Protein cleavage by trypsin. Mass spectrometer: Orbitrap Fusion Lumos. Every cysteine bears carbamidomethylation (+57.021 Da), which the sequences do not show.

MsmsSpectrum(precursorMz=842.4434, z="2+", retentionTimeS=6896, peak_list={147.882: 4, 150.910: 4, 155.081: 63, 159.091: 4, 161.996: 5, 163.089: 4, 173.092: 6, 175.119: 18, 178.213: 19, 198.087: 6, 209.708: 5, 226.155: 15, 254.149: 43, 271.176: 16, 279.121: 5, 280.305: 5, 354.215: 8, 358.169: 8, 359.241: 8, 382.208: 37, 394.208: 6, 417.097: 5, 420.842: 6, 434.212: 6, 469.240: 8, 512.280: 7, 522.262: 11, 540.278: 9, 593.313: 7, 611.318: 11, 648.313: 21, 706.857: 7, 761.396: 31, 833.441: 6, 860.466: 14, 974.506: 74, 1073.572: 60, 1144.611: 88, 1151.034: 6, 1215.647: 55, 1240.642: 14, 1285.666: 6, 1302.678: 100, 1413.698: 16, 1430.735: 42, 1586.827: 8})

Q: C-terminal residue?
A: Arginine (R)

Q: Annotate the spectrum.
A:
155.081,b2
175.119,y1
226.155,a3
254.149,b3
354.215,a4
358.169,int. QSAA
359.241,y3
382.208,b4
469.240,b5
512.280,a6
522.262,b6-H2O
540.278,b6
611.318,b7
648.313,y5
761.396,y6
833.441,parent-H2O^2+
860.466,y7
974.506,y8
1073.572,y9
1144.611,y10
1215.647,y11
1285.666,y12-NH3
1302.678,y12
1413.698,y13-NH3
1430.735,y13
1586.827,y15

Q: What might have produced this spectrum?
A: PGVQSAAVNVICELAR
P(correct): 99%

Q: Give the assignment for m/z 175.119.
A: m/z 175.119 is due to y1, that is, the last residue (R), charge 1+.

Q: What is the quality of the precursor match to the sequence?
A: By calculation the m/z is 842.4460, which means an error of -3.1 ppm.

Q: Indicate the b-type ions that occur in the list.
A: b2, b3, b4, b5, b6 and b7.

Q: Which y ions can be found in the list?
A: y1, y3, y5, y6, y7, y8, y9, y10, y11, y12, y13 and y15.